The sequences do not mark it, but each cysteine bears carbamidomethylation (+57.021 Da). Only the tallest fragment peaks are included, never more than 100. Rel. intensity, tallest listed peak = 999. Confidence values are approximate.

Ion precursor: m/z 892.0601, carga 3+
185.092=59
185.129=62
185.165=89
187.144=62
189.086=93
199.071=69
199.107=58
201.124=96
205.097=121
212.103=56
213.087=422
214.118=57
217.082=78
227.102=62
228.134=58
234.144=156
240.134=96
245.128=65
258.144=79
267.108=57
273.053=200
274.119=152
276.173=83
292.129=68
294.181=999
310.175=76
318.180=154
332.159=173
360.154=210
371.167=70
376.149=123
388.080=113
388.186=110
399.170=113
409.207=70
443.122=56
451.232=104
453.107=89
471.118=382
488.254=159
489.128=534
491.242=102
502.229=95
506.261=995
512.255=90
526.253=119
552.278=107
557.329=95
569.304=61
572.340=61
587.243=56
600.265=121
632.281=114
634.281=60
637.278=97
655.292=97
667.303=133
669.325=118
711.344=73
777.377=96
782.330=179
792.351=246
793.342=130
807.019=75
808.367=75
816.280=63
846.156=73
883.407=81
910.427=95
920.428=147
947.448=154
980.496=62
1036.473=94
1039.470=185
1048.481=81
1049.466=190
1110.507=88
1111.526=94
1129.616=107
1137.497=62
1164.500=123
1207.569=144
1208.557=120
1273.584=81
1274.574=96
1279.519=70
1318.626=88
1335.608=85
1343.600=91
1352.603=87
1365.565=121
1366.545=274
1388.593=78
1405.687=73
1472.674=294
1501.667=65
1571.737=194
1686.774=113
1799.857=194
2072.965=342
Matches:
1) DCCKDHPFLLDYAEKDDEFTR - 0.90
Modified residues: only the fixed ones
Monoisotopic mass: 2673.1476 Da
Precursor error: +4.1 ppm
Matched intensity: 8%
Bonds covered: 9 of 20
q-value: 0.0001
Protein match: Coatomer subunit epsilon (G4VG55)
Protein positions: 267-287
Organism: Schistosoma mansoni
Measured neutral mass: 2673.158 Da
Identified fragments: y8 (1039.470) | y6 (782.330) | y5 (667.303) | y4 (552.278) | y7 (910.427) | y18-NH3++ (1111.526) | y9 (1110.507) | y11 (1388.593) | y12 (1501.667) | b6 (816.280) | b9++ (587.243)

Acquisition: The sample derives from Schistosoma mansoni. Recorded for this sample: material: male head; time: adult, 45 days after mouse infection; sex: male. The peptides result from digestion with trypsin.